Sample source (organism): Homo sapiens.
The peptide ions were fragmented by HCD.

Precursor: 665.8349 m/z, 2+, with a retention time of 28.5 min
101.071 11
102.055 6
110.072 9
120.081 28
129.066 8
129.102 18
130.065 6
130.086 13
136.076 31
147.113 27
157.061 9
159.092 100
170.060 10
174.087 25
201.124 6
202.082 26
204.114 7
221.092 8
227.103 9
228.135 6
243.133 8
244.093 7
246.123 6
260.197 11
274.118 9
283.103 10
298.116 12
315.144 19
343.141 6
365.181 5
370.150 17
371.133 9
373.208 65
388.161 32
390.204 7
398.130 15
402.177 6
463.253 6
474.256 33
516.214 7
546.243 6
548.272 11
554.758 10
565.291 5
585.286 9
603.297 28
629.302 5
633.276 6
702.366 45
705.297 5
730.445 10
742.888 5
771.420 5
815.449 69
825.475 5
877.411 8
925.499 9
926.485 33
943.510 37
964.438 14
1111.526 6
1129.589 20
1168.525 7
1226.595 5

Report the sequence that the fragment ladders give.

A neutral mass of 1329.655 Da follows from the precursor at m/z 665.8349 with charge 2+.

The y ions, taken from the C-terminus, build up from water plus a proton (19.018):
y1 147.113: +128.095 = K
y3 373.208: +226.095 = maybe E + P; order not shown
y4 474.256: +101.048 = T
y5 603.297: +129.041 = E
y6 702.366: +99.069 = V
y7 815.449: +113.083 = L/I
y8 943.510: +128.061 = Q
y9 1129.589: +186.079 = W
Taking the last y ion from MH+ leaves 201.07 = maybe N + S; order not shown

In the b series, reading runs from the N-terminus and begins at a proton (1.007):
b2 202.082: +201.075 = maybe N + S; order not shown
b3 388.161: +186.079 = W
b5 629.302: +241.141 = maybe L/I + Q; order not shown

From these steps alone: [gap 201.075]WQLVET[gap 226.095]K. Any L could be I.

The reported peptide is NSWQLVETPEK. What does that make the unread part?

Gap 201.075 -> NS (201.075)
Gap 226.095 -> PE (226.095)
Calculated mass 1329.656 Da; observed 1329.655 Da.

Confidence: 99%
Peak annotations:
mz,ion
147.113,y1+
373.208,y3+
474.256,y4+
603.297,y5+
702.366,y6+
815.449,y7+
943.510,y8+
1129.589,y9+
202.082,b2+
388.161,b3+
629.302,b5+
129.102,y1-H2O+
130.086,y1-NH3+
585.286,y5-H2O+
925.499,y8-H2O+
926.485,y8-NH3+
463.253,y8-H2O++
370.150,b3-H2O+
371.133,b3-NH3+
174.087,a2+
227.103,internal PE
246.123,internal SW-CO
274.118,internal SW
315.144,internal WQ
402.177,internal SWQ
101.071,Imm-Q
102.055,Imm-E
159.092,Imm-W